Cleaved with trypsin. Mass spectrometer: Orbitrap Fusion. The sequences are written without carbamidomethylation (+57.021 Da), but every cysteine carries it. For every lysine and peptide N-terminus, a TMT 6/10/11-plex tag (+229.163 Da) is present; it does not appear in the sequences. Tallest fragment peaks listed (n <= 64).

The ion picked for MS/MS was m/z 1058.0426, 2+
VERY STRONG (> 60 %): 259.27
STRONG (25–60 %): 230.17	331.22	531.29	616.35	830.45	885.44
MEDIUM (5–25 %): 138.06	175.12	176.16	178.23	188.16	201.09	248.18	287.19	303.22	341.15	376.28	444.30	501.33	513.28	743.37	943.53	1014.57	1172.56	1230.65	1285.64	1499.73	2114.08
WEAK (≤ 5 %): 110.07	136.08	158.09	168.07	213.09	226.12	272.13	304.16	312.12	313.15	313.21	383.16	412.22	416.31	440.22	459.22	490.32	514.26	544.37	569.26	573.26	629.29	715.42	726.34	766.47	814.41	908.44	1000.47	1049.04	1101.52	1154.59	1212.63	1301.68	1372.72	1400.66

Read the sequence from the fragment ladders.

Precursor neutral mass is 2114.071 Da (m/z 1058.0426, charge state 2+).

The y-ion series, read from the C-terminus, with a start of 19.018 (water plus a proton):
y1 175.12: +156.10 = R
y2 304.16: +129.04 = E
y4 531.29: +227.13 = possibly A + R, or L/I + N, or Q + V
y6 743.37: +212.08 = possibly D + P
y7 814.41: +71.04 = A
y8 885.44: +71.03 = A
y9 1000.47: +115.03 = D
y10 1101.52: +101.05 = T
y11 1172.56: +71.04 = A
y12 1285.64: +113.08 = L/I
y13 1400.66: +115.02 = D
y14 1499.73: +99.07 = V
Remainder from the last y ion to MH+: 615.35 = an unassigned stretch

b series, read from the N-terminus, beginning at a proton (1.007):
b1 331.22: +330.21 = T with the terminal +229.16
b2 444.30: +113.08 = L/I
b3 501.33: +57.03 = G
b4 616.35: +115.02 = D
b5 715.42: +99.07 = V
b6 830.45: +115.03 = D
b7 943.53: +113.08 = L/I
b8 1014.57: +71.04 = A
b10 1230.65: +216.08 = possibly D + T, or E + S
b11 1301.68: +71.03 = A
b12 1372.72: +71.04 = A

The steps fix TLGDVDLATDAA[212.08][227.13]ER, where a mass stands for residues that they leave open. L = Leu or Ile.

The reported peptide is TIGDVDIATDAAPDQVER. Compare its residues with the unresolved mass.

PD accounts for the 212.08 gap (calc. 212.080).
QV accounts for the 227.13 gap (calc. 227.127).
Peptide mass: 2114.069 Da (calculated).

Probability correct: 0.99
Assignments: {"175.12": "y1", "304.16": "y2", "531.29": "y4", "743.37": "y6", "814.41": "y7", "885.44": "y8", "1000.47": "y9", "1101.52": "y10", "1172.56": "y11", "1285.64": "y12", "1400.66": "y13", "1499.73": "y14", "331.22": "b1", "444.30": "b2", "501.33": "b3", "616.35": "b4", "715.42": "b5", "830.45": "b6", "943.53": "b7", "1014.57": "b8", "1230.65": "b10", "1301.68": "b11", "1372.72": "b12", "158.09": "y1-NH3", "513.28": "y4-H2O", "514.26": "y4-NH3", "629.29": "y5-NH3", "726.34": "y6-NH3", "1212.63": "b10-H2O", "303.22": "a1", "416.31": "a2", "1049.04": "precursor-H2O^2", "213.09": "int. PD", "272.13": "int. GDV", "341.15": "int. PDQ", "440.22": "int. PDQV", "569.26": "int. PDQVE", "230.17": "tag ion"}